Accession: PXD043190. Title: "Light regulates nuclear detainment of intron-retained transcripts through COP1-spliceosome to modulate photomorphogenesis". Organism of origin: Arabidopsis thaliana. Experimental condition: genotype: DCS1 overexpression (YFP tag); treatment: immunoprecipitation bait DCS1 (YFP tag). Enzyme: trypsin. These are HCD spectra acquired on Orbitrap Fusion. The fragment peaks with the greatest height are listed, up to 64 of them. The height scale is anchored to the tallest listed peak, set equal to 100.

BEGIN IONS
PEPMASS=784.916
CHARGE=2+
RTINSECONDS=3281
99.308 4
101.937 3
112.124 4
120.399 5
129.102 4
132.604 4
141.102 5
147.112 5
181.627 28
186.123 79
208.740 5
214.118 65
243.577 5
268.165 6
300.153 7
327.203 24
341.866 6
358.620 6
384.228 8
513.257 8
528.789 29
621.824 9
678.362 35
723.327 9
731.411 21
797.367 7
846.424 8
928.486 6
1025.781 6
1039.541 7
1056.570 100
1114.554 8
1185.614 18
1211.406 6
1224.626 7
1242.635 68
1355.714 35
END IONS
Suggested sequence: NVLGEPIDERGEIK
Reliability: almost certain
PTMs: none
Formula: C67H113N19O24
Share of listed intensity explained: 80%
Bond coverage: 7 of 13
Neutral mass: 1567.817 Da
Specificity: one end was not made by the enzyme
Residues whose order the peaks leave open: N1-V2, P6-I7, E9-I13
Explained peaks: {"y1-H2O": 129.102, "y1": 147.112, "a2": 186.123, "b2": 214.118, "LGE internal": 300.153, "b3": 327.203, "b4": 384.228, "y9++": 528.789, "y11++": 621.824, "y12++": 678.362, "y6": 731.411, "y7": 846.424, "y9-NH3": 1039.541, "y9": 1056.570, "y10": 1185.614, "y11-H2O": 1224.626, "y11": 1242.635, "y12": 1355.714}